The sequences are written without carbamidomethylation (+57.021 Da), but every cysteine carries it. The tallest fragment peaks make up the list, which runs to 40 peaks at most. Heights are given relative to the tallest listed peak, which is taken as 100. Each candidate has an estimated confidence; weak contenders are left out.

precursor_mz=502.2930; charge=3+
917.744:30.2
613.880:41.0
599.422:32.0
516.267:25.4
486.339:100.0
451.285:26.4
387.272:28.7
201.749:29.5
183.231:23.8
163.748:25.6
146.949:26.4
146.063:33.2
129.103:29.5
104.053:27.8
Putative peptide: MFLRGDSVIVVLR (90%)
Formula: C68H117N19O17S
Calculated monoisotopic mass: 1503.8596 Da
Explained intensity: 48%
Cleavages seen: 4 of 12
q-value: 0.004
Species: Homo sapiens
Fragment assignments:
387.272: y3
486.339: y4
599.422: y5
613.880: y11^2
104.053: Imm-M

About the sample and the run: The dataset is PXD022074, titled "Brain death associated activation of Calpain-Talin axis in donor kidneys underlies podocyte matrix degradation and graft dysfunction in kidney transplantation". The material is from Homo sapiens. Sample conditions: run type: fraction series; material: kidney cortex biopsy, pooled; fraction: gel slice 22. The digesting enzyme was trypsin. MS instrument: Q Exactive HF.